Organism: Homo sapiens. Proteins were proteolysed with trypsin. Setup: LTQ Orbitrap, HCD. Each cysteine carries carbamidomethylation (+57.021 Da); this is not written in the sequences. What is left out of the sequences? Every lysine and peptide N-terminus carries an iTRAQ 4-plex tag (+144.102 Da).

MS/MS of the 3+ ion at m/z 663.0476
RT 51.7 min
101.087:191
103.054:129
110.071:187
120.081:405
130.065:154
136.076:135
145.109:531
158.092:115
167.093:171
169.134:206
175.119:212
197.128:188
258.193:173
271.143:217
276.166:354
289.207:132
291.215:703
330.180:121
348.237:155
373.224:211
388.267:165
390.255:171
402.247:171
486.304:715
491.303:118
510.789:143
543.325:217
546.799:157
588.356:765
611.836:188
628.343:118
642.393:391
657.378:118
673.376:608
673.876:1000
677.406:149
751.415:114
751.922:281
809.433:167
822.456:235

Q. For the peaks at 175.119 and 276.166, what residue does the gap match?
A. The peaks are 101.047 apart, matching threonine (T) with residue mass 101.048.

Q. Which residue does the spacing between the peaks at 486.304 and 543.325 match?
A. The step is 57.021; glycine (G) has residue mass 57.021 and matches it.

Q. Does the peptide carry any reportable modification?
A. None to report.

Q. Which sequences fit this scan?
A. IIDGVPVEITEKETR [99%]

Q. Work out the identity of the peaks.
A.
mz,ion
175.119,y1+
276.166,y2+
677.406,y4+
510.789,y7++
673.376,y10++
751.415,y12++
258.193,b1+
486.304,b3+
543.325,b4+
642.393,b5+
158.092,y1-NH3+
657.378,parent-NH3+++
145.109,tag ion
673.876,y10++ isotope

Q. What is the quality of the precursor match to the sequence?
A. Taking 663.0486 as the calculated m/z, the error equals -1.6 ppm.